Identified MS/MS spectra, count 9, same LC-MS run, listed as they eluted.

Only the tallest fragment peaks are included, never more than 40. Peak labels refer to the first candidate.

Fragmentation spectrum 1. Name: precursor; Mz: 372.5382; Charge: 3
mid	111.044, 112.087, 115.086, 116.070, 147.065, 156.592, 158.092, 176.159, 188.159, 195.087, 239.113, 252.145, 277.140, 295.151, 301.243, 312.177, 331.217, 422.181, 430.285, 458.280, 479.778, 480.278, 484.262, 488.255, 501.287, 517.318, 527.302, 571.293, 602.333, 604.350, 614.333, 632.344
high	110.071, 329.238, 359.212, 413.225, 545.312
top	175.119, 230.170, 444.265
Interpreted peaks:
y1: 175.12
y2: 312.18
y2^2: 156.59
y3: 413.23
y4: 484.26
y5: 571.29
b1: 329.24
b2: 444.27
b3: 545.31
b4: 632.34
y1-NH3: 158.09
y2-NH3: 295.15
b3-H2O: 527.30
b4-H2O: 614.33
a1: 301.24
a3: 517.32
a4: 604.35
internal TH: 239.11
immonium H: 110.07
immonium R-NH3: 112.09
whole tag: 230.17
Match: (tmt)-VDTSATHR 0.99
Molecular formula: C43[13C]4H79N14[15N]O16; Precursor error: -0.5 ppm; Neutral mass: 1114.593 Da

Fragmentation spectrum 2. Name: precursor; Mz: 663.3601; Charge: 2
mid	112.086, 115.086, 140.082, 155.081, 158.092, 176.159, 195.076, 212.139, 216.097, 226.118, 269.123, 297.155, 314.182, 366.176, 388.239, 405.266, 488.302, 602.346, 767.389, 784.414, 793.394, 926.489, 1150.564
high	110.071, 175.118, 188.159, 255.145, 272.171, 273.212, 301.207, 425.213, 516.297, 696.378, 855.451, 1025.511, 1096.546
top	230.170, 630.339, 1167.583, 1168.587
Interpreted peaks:
y1: 175.12
y2: 272.17
y7: 696.38
y10: 1025.51
b1: 301.21
b2: 388.24
b3: 516.30
b4: 630.34
b6: 784.41
b7: 855.45
b8: 926.49
y1-NH3: 158.09
y2-NH3: 255.15
y8-NH3: 793.39
b6-NH3: 767.39
a1: 273.21
a3: 488.30
a4: 602.35
internal PG: 155.08
internal SQ: 216.10
internal QP: 226.12
internal NPG: 269.12
internal AQP: 297.16
internal PGAAQ: 425.21
immonium R-NH3: 112.09
whole tag: 230.17
Match: (tmt)-ASQNPGAAQPR 0.99
Molecular formula: C52[13C]4H93N18[15N]O18; Precursor error: +0.4 ppm; Neutral mass: 1324.706 Da

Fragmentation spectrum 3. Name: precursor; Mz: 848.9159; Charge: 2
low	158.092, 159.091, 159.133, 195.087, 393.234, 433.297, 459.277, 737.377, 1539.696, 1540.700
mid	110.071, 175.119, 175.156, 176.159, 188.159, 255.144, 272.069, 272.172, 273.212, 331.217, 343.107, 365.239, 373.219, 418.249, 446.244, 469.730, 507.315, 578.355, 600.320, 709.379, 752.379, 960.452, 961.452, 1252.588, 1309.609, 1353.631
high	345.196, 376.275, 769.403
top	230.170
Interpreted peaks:
y1: 175.12
y2: 272.17
y3: 373.22
y9: 960.45
b1: 345.20
b2: 446.24
b4: 600.32
b5: 737.38
b8^2: 469.73
y1-NH3: 158.09
y2-NH3: 255.14
a2: 418.25
a5: 709.38
immonium H: 110.07
immonium W: 159.09
whole tag: 230.17
y9 M+1: 961.45
Match: (tmt)-DTPGHGSGWAETPR 0.99
Molecular formula: C70[13C]4H110N21[15N]O24; Precursor error: +0.3 ppm; Neutral mass: 1695.817 Da

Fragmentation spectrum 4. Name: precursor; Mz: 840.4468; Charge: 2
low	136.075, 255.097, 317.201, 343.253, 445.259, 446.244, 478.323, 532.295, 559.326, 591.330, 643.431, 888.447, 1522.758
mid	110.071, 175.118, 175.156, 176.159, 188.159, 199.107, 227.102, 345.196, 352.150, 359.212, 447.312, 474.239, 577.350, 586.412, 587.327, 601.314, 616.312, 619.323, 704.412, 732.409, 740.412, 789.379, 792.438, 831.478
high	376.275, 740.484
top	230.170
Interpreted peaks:
y1: 376.28
y4: 577.35
y6: 792.44
b1: 345.20
b2: 474.24
b3: 587.33
b5: 789.38
b6: 888.45
a1: 317.20
a2: 446.24
a3: 559.33
whole tag: 230.17
Match: (tmt)-DELSDVSQGGSK(tmt) 0.99
Molecular formula: C64[13C]8H120N16[15N]2O27; Precursor error: +0.7 ppm; Neutral mass: 1678.879 Da

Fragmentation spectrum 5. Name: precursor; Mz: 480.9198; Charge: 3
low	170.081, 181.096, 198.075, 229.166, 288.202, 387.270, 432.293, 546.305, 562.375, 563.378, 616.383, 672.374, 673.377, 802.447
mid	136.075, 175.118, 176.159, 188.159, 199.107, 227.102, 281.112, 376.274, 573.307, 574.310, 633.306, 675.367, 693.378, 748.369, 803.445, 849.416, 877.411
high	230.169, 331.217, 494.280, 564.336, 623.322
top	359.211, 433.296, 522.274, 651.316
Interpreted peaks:
y1: 376.27
y2: 433.30
y3: 564.34
y4: 693.38
b1: 359.21
b2: 522.27
b3: 651.32
b4: 748.37
b5: 877.41
y4-H2O: 675.37
b3-H2O: 633.31
a1: 331.22
a2: 494.28
a3: 623.32
a5: 849.42
internal EP-CO: 199.11
internal EP: 227.10
immonium Y: 136.08
whole tag: 230.17
Match: (tmt)-EYEPEMGK(tmt) 0.99
Molecular formula: C58[13C]8H103N11[15N]2O20S; Precursor error: +0.2 ppm; Neutral mass: 1439.738 Da

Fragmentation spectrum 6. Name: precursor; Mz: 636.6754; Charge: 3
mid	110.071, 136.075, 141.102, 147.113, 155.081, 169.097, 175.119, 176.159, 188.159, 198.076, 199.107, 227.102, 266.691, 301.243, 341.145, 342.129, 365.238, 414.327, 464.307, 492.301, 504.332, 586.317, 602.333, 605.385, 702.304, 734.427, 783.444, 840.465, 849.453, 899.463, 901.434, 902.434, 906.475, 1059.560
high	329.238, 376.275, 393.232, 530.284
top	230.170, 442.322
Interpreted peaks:
y1: 376.28
y2^2: 266.69
y7: 1059.56
y7^2: 530.28
b1: 393.23
b2: 492.30
b3: 605.39
b4: 734.43
b5: 849.45
b6: 906.48
a1: 365.24
a2: 464.31
immonium Y: 136.08
whole tag: 230.17
Match: (tmt)-YVLEDGPEEDRK(tmt) 0.99
Molecular formula: C78[13C]8H136N18[15N]2O28; Precursor error: +0.1 ppm; Neutral mass: 1907.004 Da

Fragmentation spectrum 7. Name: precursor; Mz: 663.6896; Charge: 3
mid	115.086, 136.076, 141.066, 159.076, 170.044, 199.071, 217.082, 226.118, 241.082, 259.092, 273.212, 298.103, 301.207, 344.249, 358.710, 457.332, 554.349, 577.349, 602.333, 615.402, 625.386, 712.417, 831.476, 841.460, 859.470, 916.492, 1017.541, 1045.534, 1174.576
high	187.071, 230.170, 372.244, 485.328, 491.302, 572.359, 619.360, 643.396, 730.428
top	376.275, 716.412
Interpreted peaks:
y1: 376.28
y2: 491.30
y3: 619.36
y4: 716.41
y4^2: 358.71
b1: 301.21
b2: 372.24
b3: 485.33
b4: 572.36
b5: 643.40
b6: 730.43
b7: 859.47
b8: 916.49
b9: 1045.53
b10: 1174.58
y3-NH3: 602.33
b4-H2O: 554.35
b5-H2O: 625.39
b6-H2O: 712.42
b7-H2O: 841.46
a1: 273.21
a2: 344.25
a3: 457.33
a5: 615.40
a7: 831.48
a9: 1017.54
internal SA-H2O: 141.07
internal SA: 159.08
internal EG: 187.07
internal SE-H2O: 199.07
internal SE: 217.08
internal PQ: 226.12
internal EE-H2O: 241.08
internal EE: 259.09
whole tag: 230.17
Match: (tmt)-AALSASEGEEVPQDK(tmt) 0.99
Molecular formula: C79[13C]8H143N19[15N]2O31; Precursor error: +0.1 ppm; Neutral mass: 1988.047 Da

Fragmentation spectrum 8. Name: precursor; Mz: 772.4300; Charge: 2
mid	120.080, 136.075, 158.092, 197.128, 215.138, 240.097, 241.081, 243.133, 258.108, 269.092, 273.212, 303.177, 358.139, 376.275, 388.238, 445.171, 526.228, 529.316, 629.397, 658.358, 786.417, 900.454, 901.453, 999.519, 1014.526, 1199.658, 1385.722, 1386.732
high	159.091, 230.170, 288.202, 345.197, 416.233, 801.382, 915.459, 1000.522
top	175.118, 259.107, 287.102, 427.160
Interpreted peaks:
y1: 175.12
y2: 288.20
y5: 629.40
y10: 1199.66
b1: 345.20
b2: 416.23
b3: 529.32
b4: 658.36
b5: 786.42
b6: 915.46
b7: 1014.53
y1-NH3: 158.09
a2: 388.24
whole tag: 230.17
Match: (tmt)-DALEQEVIELR 0.99
Molecular formula: C64[13C]4H115N16[15N]O23; Precursor error: -0.1 ppm; Neutral mass: 1542.845 Da

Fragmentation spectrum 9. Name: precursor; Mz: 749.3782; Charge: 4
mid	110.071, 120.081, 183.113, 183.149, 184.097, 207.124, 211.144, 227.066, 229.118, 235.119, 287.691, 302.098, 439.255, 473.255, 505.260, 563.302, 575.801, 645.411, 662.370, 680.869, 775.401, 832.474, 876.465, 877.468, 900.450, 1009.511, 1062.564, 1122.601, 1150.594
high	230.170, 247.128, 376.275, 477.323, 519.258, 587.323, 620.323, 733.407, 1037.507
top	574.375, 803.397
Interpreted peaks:
y1: 376.28
y2: 477.32
y3: 574.38
y3^2: 287.69
y4: 645.41
b3: 587.32
b5: 803.40
b6: 900.45
b7: 1037.51
b7^2: 519.26
b8: 1150.59
b8^2: 575.80
b10^2: 680.87
a5: 775.40
a7: 1009.51
a8: 1122.60
internal IP-CO: 183.15
internal PH-CO: 207.12
internal IP: 211.14
internal ID: 229.12
internal PH: 235.12
internal DDA: 302.10
internal PLID: 439.26
immonium H: 110.07
whole tag: 230.17
Match: (tmt)-IEDSEPHIPLIDDTDAEDDAPTK(tmt) 0.90
Molecular formula: C123[13C]8H206N28[15N]2O49; Precursor error: +2.6 ppm; Neutral mass: 2993.484 Da

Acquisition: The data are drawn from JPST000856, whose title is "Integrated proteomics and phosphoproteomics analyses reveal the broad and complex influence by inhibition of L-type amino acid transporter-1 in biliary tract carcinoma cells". The analysed material came from Homo sapiens. Conditions of this sample: strain: KKU-100; material: biliary tract cancer cells; extract: whole proteome. Protein digestion was performed with trypsin. Mass spectrometer: Q Exactive.